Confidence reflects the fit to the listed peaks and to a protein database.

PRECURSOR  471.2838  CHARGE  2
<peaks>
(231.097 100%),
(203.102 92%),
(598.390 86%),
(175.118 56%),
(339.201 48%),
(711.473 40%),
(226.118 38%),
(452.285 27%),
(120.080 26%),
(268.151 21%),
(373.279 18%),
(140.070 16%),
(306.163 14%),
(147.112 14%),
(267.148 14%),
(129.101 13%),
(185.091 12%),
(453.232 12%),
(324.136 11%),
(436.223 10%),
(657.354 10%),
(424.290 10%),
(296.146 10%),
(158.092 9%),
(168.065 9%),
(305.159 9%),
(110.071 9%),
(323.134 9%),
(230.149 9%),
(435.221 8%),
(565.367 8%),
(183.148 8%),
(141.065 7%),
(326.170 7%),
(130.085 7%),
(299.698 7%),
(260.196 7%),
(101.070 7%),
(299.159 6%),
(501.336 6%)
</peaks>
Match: TELPQLLK
Est. probability: 0.99
Close rivals: none in contention
PTMs: none
Chemical formula: C43H76N10O13
Calculated monoisotopic mass: 940.5593 Da
Source protein: Ribosomal protein uS12 methylthiotransferase RimO (rimO, A5FA30)
Protein positions: 114-121
Protein's organism: Flavobacterium johnsoniae
Order not fixed by the main ion series: T1-E2
Fragment matches:
<peaks>
(231.097 100%) "b2+",
(203.102 92%) "a2+",
(598.390 86%) "y5+",
(175.118 56%) "?",
(339.201 48%) "internal LPQ",
(711.473 40%) "y6+",
(226.118 38%) "internal PQ",
(452.285 27%) "internal LPQL",
(120.080 26%) "?",
(268.151 21%) "?",
(373.279 18%) "y3+",
(140.070 16%) "?",
(306.163 14%) "?",
(147.112 14%) "y1+",
(267.148 14%) "?",
(129.101 13%) "y1-H2O+",
(185.091 12%) "?",
(453.232 12%) "?",
(324.136 11%) "?",
(436.223 10%) "?",
(657.354 10%) "?",
(424.290 10%) "?",
(296.146 10%) "?",
(158.092 9%) "?",
(168.065 9%) "?",
(305.159 9%) "?",
(110.071 9%) "?",
(323.134 9%) "?",
(230.149 9%) "?",
(435.221 8%) "?",
(565.367 8%) "?",
(183.148 8%) "?",
(141.065 7%) "?",
(326.170 7%) "b3-H2O+",
(130.085 7%) "y1-NH3+",
(299.698 7%) "y5++",
(260.196 7%) "y2+",
(101.070 7%) "immonium Q",
(299.159 6%) "?",
(501.336 6%) "y4+"
</peaks>

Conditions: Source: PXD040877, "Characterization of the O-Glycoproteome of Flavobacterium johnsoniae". Sample: Flavobacterium johnsoniae UW101. Conditions of this sample: strain: UW101; material: soluble fraction; extract: SDS-PAGE gel bands, trypsin digest. The peptides come from proteins digested with trypsin. Data were collected on Orbitrap Fusion Lumos.